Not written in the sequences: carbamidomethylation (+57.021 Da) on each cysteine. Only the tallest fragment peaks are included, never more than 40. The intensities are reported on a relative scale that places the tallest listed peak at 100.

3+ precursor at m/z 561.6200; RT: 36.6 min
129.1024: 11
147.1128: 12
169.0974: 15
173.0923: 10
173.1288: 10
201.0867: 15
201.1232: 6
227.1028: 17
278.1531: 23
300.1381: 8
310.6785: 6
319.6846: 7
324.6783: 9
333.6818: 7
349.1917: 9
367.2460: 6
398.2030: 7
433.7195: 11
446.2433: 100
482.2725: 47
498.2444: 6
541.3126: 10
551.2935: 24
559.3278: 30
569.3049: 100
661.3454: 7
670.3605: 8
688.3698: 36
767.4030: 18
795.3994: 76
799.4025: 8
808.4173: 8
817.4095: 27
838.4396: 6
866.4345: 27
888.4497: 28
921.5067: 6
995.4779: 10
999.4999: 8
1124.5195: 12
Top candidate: RPLDSPEAEELPAMK, confident
Molecular formula: C72H119N19O25S | Monoisotopic mass: 1681.8345 Da | Bond coverage: 12 of 14 | Protein: Transcription initiation factor TFIID subunit 3 (TAF3, Q5VWG9) | Taxon: Homo sapiens | Precursor neutral mass: 1681.838 Da | Order not shown by the fragments: R1-L3
Fragment assignments: 147.1128 (y1) | 278.1531 (y2) | 349.1917 (y3) | 446.2433 (y4) | 559.3278 (y5) | 688.3698 (y6) | 817.4095 (y7) | 888.4497 (y8) | 367.2460 (b3) | 482.2725 (b4) | 569.3049 (b5) | 333.6818 (b6(2+)) | 795.3994 (b7) | 398.2030 (b7(2+)) | 866.4345 (b8) | 433.7195 (b8(2+)) | 995.4779 (b9) | 498.2444 (b9(2+)) | 1124.5195 (b10) | 129.1024 (y1-H2O) | 670.3605 (y6-H2O) | 799.4025 (y7-H2O) | 551.2935 (b5-H2O) | 324.6783 (b6-H2O(2+)) | 541.3126 (a5) | 767.4030 (a7) | 838.4396 (a8) | 169.0974 (int. PA) | 173.0923 (int. EA-CO) | 201.0867 (int. EA) | 227.1028 (int. PE) | 300.1381 (int. PAM)

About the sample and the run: Sample species: Homo sapiens. Digestion of the proteins employed trypsin. Acquired with HCD fragmentation.